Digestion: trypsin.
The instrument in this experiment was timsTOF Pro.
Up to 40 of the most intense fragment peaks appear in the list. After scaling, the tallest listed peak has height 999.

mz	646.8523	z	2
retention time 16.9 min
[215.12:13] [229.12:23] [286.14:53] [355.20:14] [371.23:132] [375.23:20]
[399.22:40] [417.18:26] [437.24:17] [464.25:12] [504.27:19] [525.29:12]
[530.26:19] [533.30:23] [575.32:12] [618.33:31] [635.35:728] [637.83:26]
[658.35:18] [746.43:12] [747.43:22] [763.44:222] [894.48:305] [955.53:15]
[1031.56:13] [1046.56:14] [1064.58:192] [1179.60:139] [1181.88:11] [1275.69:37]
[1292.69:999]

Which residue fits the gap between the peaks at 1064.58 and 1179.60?
Spacing 115.02 -> aspartate (D), residue mass 115.03.

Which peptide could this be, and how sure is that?
LDGLMKPYLSR
Confidence in the match: 99%

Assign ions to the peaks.
375.23 → y3
635.35 → y5
763.44 → y6
894.48 → y7
1064.58 → y9
1179.60 → y10
229.12 → b2
286.14 → b3
399.22 → b4
530.26 → b5
658.35 → b6
1031.56 → b9
618.33 → y5-NH3
1046.56 → y9-H2O
371.23 → a4
1292.69 → precursor
417.18 → DGLM internal

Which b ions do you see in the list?
b2, b3, b4, b5, b6 and b9.

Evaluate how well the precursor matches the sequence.
Calculation gives m/z 646.8552, hence an error of -4.5 ppm.

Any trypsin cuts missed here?
No missed cleavages.